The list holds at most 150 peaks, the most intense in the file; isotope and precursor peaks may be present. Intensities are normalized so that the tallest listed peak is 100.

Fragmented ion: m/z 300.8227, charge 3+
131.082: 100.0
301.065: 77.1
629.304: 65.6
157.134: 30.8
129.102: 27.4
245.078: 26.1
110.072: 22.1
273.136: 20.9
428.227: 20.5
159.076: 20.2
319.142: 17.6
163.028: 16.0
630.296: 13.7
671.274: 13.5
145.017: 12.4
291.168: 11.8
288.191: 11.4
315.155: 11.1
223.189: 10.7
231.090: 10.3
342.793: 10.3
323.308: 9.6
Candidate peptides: {"SAISNHGSK": "almost certain"}
Modified residues: none
Theoretical neutral mass: 899.4461 Da
Organism: Homo sapiens
Observed mass: 899.446 Da
Ion assignments: a2 131.08 | y6 629.30 | y1-H2O 129.10 | H immonium 110.07 | y4 428.23 | b2 159.08 | y3 291.17 | y6++ 315.16

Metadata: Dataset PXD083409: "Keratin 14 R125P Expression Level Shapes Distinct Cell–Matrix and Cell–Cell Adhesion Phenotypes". Source species: Homo sapiens. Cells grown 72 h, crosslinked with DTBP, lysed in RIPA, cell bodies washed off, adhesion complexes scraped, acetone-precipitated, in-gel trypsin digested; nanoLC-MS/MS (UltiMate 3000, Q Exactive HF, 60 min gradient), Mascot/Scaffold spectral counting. Sample conditions: material: integrin adhesion complexes from keratinocytes; time: 72 h culture; extract: DTBP-crosslinked integrin adhesion complex isolation, in-gel trypsin digestion. Cleavage enzyme: trypsin. Instrument | Q Exactive HF.